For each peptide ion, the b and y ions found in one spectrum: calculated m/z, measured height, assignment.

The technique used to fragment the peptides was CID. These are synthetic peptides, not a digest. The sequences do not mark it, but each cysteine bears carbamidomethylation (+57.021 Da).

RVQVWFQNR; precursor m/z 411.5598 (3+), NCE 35
* 145.085 -> 7 [y2++],
* 175.119 -> 287 [y1],
* 192.621 -> 14 [b3++],
* 209.114 -> 104 [y3++],
* 242.156 -> 124 [b4++],
* 256.177 -> 21 [b2],
* 282.648 -> 280 [y4++],
* 289.162 -> 114 [y2],
* 335.195 -> 855 [b5++],
* 375.688 -> 318 [y5++],
* 384.235 -> 310 [b3],
* 417.220 -> 341 [y3],
* 425.222 -> 63 [y6++],
* 472.759 -> 155 [b7++],
* 483.304 -> 673 [b4],
* 489.251 -> 32 [y7++],
* 538.785 -> 39 [y8++],
* 564.289 -> 1000 [y4],
* 669.383 -> 269 [b5],
* 750.368 -> 100 [y5],
* 816.452 -> 15 [b6],
* 849.437 -> 2 [y6],
* 944.510 -> 1 [b7]

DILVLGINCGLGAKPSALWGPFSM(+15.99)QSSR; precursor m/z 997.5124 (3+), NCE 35
* 342.202 -> 76 [b3],
* 349.183 -> 21 [y3],
* 356.158 -> 18 [y6++],
* 429.692 -> 8 [y7++],
* 441.271 -> 98 [b4],
* 477.242 -> 28 [y4],
* 478.219 -> 42 [y8++],
* 506.729 -> 73 [y9++],
* 554.355 -> 81 [b5],
* 599.769 -> 75 [y10++],
* 611.376 -> 78 [b6],
* 624.277 -> 34 [y5],
* 656.311 -> 45 [y11++],
* 691.830 -> 33 [y12++],
* 711.309 -> 123 [y6],
* 712.900 -> 40 [b14++],
* 724.460 -> 116 [b7],
* 735.346 -> 17 [y13++],
* 761.427 -> 22 [b15++],
* 783.872 -> 452 [y14++],
* 838.503 -> 105 [b8],
* 840.461 -> 157 [b17++],
* 847.920 -> 330 [y15++],
* 858.377 -> 85 [y7],
* 883.438 -> 201 [y16++],
* 897.003 -> 105 [b18++],
* 911.949 -> 478 [y17++],
* 955.430 -> 312 [y8],
* 968.491 -> 348 [y18++],
* 997.002 -> 7 [y19++],
* 1012.452 -> 494 [y9],
* 1018.554 -> 109 [b20++],
* 1055.555 -> 55 [b10],
* 1077.017 -> 298 [y20++],
* 1134.038 -> 389 [y21++],
* 1140.614 -> 77 [b22++],
* 1168.639 -> 168 [b11],
* 1184.130 -> 38 [b23++],
* 1190.580 -> 172 [y22++],
* 1198.531 -> 274 [y10],
* 1219.091 -> 1000 [y23++],
* 1225.661 -> 84 [b12],
* 1257.648 -> 53 [b24++],
* 1275.633 -> 738 [y24++],
* 1296.698 -> 280 [b13],
* 1311.615 -> 66 [y11],
* 1321.677 -> 77 [b25++],
* 1325.167 -> 76 [y25++],
* 1365.193 -> 89 [b26++],
* 1381.709 -> 59 [y26++],
* 1382.652 -> 47 [y12],
* 1408.709 -> 65 [b27++],
* 1424.793 -> 195 [b14],
* 1438.251 -> 34 [y27++],
* 1469.684 -> 14 [y13],
* 1566.737 -> 82 [y14],
* 1608.878 -> 13 [b16],
* 1679.915 -> 46 [b17],
* 1792.999 -> 57 [b18],
* 1979.078 -> 19 [b19],
* 1992.996 -> 1 [y19]

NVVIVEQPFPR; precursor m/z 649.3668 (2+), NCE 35
* 214.119 -> 175 [b2],
* 272.172 -> 196 [y2],
* 313.187 -> 582 [b3],
* 387.201 -> 19 [y6++],
* 419.240 -> 52 [y3],
* 426.271 -> 484 [b4],
* 436.735 -> 14 [y7++],
* 493.277 -> 39 [y8++],
* 516.293 -> 844 [y4],
* 525.340 -> 429 [b5],
* 542.811 -> 689 [y9++],
* 592.345 -> 89 [y10++],
* 644.352 -> 94 [y5],
* 654.382 -> 28 [b6],
* 773.394 -> 656 [y6],
* 782.441 -> 512 [b7],
* 872.462 -> 1000 [y7],
* 879.493 -> 70 [b8],
* 985.547 -> 902 [y8],
* 1026.562 -> 211 [b9],
* 1084.615 -> 750 [y9],
* 1123.615 -> 51 [b10],
* 1183.683 -> 4 [y10]